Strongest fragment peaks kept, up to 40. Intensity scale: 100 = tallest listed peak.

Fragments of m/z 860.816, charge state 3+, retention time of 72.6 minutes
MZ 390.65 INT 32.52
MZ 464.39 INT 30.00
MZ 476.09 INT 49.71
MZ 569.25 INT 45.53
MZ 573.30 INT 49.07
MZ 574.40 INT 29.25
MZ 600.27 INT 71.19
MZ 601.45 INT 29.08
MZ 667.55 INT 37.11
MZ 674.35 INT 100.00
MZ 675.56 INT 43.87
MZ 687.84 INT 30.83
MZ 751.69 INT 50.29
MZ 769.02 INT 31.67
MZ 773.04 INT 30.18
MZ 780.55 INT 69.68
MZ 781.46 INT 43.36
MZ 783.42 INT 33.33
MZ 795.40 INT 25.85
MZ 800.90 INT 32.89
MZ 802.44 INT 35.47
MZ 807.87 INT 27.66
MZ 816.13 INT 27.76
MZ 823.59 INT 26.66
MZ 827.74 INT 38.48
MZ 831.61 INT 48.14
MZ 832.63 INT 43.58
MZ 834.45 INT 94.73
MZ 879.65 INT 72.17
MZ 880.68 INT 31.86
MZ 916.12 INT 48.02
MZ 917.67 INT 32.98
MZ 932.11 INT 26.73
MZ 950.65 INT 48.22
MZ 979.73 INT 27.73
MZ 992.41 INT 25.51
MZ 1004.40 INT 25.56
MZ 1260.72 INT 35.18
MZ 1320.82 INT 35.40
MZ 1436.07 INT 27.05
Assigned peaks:
| m/z | ion |
|---|---|
| 464.39 | y4 |
| 674.35 | y6 +PI |
| 802.44 | y7 +K |
| 573.30 | y10++ +TQN |
| 1260.72 | y11 +D |
| 687.84 | y12++ +I |
| 751.69 | y14++ +GA |
| 816.13 | y15++ +E |
| 667.55 | b5 |
| 780.55 | b6 +I |
| 879.65 | b7 +V |
| 950.65 | b8 +A |
| 476.09 | b8++ |
| 1320.82 | b12 |
| 769.02 | b14++ +DT |
| 781.46 | b6 iso1 |
| 880.68 | b7 iso1 |
Ranked matches:
* [Carbamidomethyl]-RLNIIIVAEGAIDTQNKPITSEK - 0.55
Measured neutral mass: 2579.426 Da

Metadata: The sample was prepared from Homo sapiens. Sample conditions: strain: 38HK (HPV38 E6/E7-transformed keratinocytes); material: nuclear protein extract; extract: tandem affinity purification (IgG then calmodulin). For digestion, trypsin was used. MS instrument: LTQ Orbitrap Elite | fragmentation: CID. Fragment masses are of low resolution, good to about 0.5 m/z.